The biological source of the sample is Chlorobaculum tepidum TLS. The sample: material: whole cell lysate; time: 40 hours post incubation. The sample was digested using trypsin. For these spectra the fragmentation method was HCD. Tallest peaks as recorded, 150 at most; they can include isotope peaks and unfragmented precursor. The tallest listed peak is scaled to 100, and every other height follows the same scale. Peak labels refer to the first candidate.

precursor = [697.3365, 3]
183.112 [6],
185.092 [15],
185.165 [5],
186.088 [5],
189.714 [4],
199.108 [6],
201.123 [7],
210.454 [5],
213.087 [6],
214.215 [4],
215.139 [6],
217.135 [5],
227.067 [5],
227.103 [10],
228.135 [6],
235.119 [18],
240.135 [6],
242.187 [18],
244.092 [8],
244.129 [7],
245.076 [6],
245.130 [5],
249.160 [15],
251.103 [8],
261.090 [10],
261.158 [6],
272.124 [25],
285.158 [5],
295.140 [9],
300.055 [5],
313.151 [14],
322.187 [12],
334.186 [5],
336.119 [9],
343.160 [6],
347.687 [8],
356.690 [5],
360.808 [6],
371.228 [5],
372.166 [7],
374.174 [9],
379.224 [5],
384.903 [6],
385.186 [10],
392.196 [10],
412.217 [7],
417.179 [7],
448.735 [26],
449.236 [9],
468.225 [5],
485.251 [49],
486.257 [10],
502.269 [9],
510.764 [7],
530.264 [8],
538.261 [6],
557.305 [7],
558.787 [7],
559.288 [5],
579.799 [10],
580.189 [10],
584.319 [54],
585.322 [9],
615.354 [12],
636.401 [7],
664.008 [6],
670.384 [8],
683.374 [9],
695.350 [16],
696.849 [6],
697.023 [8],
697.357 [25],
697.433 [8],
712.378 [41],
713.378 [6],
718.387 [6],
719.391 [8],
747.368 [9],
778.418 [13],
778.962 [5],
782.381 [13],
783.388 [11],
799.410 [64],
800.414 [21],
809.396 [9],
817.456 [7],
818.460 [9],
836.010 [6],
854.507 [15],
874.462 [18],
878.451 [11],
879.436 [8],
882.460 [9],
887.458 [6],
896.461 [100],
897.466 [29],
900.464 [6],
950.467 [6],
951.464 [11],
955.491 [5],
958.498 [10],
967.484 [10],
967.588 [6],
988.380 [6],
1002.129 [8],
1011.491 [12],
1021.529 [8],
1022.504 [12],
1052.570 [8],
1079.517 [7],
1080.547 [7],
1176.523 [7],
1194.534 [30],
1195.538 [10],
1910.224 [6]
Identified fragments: int(PS) = 185.092; int(DP) = 213.087; int(ML-CO) = 217.135; int(DE-H2O) = 227.067; int(QV) = 228.135; b2 = 242.187; int(DE) = 245.076; int(ML) = 245.130; int(EM) = 261.090; int(PSQ-H2O) = 295.140; int(PSQ) = 313.151; y2 = 322.187; int(YGD) = 336.119; y5++ = 356.690; b3 = 371.228; int(EML) = 374.174; int(PSQV) = 412.217; y7++ = 448.735; y7++ iso1 = 449.236; y3-NH3 = 468.225; y3 = 485.251; y3 iso1 = 486.257; b4 = 502.269; y4 = 584.319; y4 iso1 = 585.322; b5 = 615.354; y5-NH3 = 695.350; y5 = 712.378; y5 iso1 = 713.378; b6 = 778.418; y6-NH3 = 782.381; y6-NH3 iso1 = 783.388; y6 = 799.410; y6 iso1 = 800.414; y7-H2O = 878.451; y7-NH3 = 879.436; y7 = 896.461; y7 iso1 = 897.466; b8 = 950.467; y8 = 1011.491; b9 = 1079.517; b10-H2O = 1176.523; b10 = 1194.534; b10 iso1 = 1195.538
Possible identities:
  LKEMLYGDEDPSQVYFR (0.99)
Mods: none; Molecular formula: C94H140N22O30S; Bond coverage: 13 of 16; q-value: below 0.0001; Protein match: arsenite-transporting ATPase (CT2070, Q8KAT5); Protein positions: 301-317; Protein's organism: Chlorobaculum tepidum; Measured neutral mass: 2088.988 Da; Residues the ladder does not order: L1-K2, G7-D8, F16-R17
Likely co-fragmented peptide: SNPEIAIIPVADR, 2+, precursor 697.89. Ions: y5 = 557.305; y6 = 670.384; y8 = 854.507; y9 = 967.588